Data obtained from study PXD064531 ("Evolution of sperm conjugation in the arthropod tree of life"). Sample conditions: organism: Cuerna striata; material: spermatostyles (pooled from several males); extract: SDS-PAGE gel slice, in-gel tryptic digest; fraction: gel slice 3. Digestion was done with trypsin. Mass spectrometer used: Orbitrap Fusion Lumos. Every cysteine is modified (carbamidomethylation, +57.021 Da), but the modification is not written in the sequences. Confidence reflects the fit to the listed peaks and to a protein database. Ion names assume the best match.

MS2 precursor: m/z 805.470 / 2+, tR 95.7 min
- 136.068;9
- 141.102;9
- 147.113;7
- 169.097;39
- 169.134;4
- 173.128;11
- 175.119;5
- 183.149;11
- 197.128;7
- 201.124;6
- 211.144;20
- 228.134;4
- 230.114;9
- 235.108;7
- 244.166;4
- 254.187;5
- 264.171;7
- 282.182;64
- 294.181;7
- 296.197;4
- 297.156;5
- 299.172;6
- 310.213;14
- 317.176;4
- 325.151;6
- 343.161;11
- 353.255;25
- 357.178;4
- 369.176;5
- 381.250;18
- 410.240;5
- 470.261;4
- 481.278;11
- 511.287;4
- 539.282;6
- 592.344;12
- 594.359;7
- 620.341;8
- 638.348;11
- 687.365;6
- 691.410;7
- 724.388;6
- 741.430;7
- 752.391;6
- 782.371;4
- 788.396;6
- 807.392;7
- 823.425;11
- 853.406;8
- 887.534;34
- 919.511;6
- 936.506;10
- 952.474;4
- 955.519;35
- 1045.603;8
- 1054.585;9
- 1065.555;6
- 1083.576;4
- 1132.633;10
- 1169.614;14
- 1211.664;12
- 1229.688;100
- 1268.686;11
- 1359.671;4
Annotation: 147.113 (y1 +K); 294.181 (y2 +F); 592.344 (y5 +NAL); 691.410 (y6 +V); 887.534 (y8 +PV); 1045.603 (y10 +GT); 1229.688 (y12 +PS); 169.097 (b2 +AP); 282.182 (b3 +L); 381.250 (b4 +V); 1132.633 (b12); 264.171 (b3-H2O); 141.102 (a2); 254.187 (a3); 353.255 (a4); 169.134 (VP-CO internal); 183.149 (PL-CO internal); 197.128 (VP internal); 211.144 (PL internal); 296.197 (PVV internal); 299.172 (NAL internal); 310.213 (PLV internal); 343.161 (PSGT internal); 410.240 (PVVN internal); 481.278 (PVVNA internal); 539.282 (PSGTPV internal); 594.359 (PVVNAL internal)
Putative IDs:
* APLVPSGTPVVNALFK (0.99)
Explained intensity: 62%; Backbone bonds with an ion: 10 of 15
Likely co-fragmented peptide: TGAIVDVPVGEDLLGR, 2+, precursor 805.94. Ions: 175.119 (y1); 230.114 (b3); 955.519 (y9); 1054.585 (y10); 1169.614 (y11); 1268.686 (y12)